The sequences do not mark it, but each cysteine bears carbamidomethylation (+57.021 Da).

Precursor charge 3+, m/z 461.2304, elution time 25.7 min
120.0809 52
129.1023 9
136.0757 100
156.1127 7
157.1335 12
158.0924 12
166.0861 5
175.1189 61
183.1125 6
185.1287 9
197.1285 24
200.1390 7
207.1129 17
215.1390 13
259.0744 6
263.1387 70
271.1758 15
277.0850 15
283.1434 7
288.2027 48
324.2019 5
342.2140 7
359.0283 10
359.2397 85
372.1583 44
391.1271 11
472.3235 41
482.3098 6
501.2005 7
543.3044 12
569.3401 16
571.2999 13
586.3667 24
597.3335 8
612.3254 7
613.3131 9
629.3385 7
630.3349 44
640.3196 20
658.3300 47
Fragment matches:
175.12: y1+
288.20: y2+
359.24: y3+
472.32: y4+
586.37: y5+
158.09: y1-NH3+
271.18: y2-NH3+
342.21: y3-NH3+
569.34: y5-NH3+
372.16: b3-H2O+
501.20: b4-H2O+
215.14: a2+
157.13: int(IA-CO)
185.13: int(IA)
259.07: int(M[Oxidation]E-H2O)
277.09: int(M[Oxidation]E)
391.13: int(M[Oxidation]EN)
136.08: imm(Y)
Hits:
- EIM[Oxidation]ENYNIALR: 0.95
Molecular formula: C59H96N16O20S; Error: -1.0 ppm; Cleavages seen: 5 of 10; Precursor neutral mass: 1380.669 Da; Order not shown by the fragments: E1-Y6

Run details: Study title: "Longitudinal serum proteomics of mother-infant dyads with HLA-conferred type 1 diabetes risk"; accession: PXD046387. The sample analysed here came from Homo sapiens. The peptides come from proteins digested with trypsin. Fragmentation: HCD; instrument: Q Exactive HF.